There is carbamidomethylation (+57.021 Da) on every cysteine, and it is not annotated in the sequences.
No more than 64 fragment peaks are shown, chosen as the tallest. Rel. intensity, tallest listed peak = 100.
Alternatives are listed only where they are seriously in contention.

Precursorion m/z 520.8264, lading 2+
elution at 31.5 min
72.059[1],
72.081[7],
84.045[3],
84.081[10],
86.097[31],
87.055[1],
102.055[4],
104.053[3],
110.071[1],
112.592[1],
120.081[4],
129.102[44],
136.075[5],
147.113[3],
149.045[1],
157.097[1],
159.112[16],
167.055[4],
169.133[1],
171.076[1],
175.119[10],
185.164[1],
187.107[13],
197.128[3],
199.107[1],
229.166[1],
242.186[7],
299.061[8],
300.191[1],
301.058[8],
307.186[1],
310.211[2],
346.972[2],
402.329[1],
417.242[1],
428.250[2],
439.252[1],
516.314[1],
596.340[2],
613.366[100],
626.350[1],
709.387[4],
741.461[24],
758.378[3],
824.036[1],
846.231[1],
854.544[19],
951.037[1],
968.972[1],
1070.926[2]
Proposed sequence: SVIKPVIER
P(correct): 99%
Molecular formula: C47H85N13O13
Mass error: -0.7 ppm
Cleavages seen: 6 of 8
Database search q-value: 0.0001
Marked peaks:
72.081: Imm-V
84.045: Imm-E-H2O
84.081: Imm-K-NH3
86.097: Imm-L/I
102.055: Imm-E
159.112: a2
169.133: internal-PV-CO
175.119: y1
187.107: b2
197.128: internal-PV
242.186: internal-IK
300.191: b3
307.186: y5++
310.211: internal-PVI
417.242: y3
439.252: internal-PVIE
516.314: y4
596.340: y5-NH3
613.366: y5
741.461: y6
854.544: y7

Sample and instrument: In terms of species, the sample is from Schistosoma mansoni. Sample conditions: material: esophageal fragment of adult worm; time: adult, 45 days after mouse infection. Protein cleavage by trypsin. The measurements were made on Q Exactive HF.